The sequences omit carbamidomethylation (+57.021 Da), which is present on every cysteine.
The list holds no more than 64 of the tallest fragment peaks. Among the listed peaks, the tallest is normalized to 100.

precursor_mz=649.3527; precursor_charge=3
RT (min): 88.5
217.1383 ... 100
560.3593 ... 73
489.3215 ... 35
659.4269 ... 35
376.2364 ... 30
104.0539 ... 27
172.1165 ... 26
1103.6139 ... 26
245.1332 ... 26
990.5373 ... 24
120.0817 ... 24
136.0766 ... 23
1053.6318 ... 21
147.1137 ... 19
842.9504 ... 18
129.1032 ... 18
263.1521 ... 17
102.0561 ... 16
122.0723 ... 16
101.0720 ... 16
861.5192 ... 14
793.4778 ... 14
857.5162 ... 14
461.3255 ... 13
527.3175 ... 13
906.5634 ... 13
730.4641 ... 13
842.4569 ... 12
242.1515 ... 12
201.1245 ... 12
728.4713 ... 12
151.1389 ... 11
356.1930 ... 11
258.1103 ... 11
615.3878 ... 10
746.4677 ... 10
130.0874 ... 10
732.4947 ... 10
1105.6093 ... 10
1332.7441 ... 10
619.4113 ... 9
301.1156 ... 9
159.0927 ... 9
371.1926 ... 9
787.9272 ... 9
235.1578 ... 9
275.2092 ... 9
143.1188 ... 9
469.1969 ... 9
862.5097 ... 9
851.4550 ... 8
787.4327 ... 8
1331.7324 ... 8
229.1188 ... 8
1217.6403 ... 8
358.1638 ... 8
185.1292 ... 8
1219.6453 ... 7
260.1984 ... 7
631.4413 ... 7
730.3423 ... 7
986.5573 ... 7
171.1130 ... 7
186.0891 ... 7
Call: MLQEIDILEDWTAIKK
Confidence in the match: 0.99
Modifications: none
Theoretical neutral mass: 1945.0231 Da
Precursor error: +6.8 ppm
Intensity explained: 40%
Protein: Breast cancer metastasis-suppressor 1 (BRMS1, Q9HCU9)
Organism: Homo sapiens
Assignments: 147.1137 y1, 275.2092 y2, 746.4677 y6, 990.5373 y8, 1103.6139 y9, 1331.7324 y11, 787.4327 y13++, 851.4550 y14++, 245.1332 b2, 730.3423 b6, 129.1032 y1-H2O, 130.0874 y1-NH3, 842.4569 y14-H2O++, 842.9504 y14-NH3++, 217.1383 a2, 358.1638 internal EID, 371.1926 internal LQE, 101.0720 Imm-Q, 102.0561 Imm-E, 104.0539 Imm-M, 159.0927 Imm-W, 787.9272 y13++ M+1, 1332.7441 y11 M+1

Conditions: Taxon: Homo sapiens. The sample: extract: whole proteome; method: triplex SILAC (light/medium/heavy), basic reversed-phase fractionation, Q Exactive; silac mix: light DMSO, medium lenalidomide 1 uM, heavy lenalidomide 10 uM; fraction: 16. How were the ions fragmented? By HCD.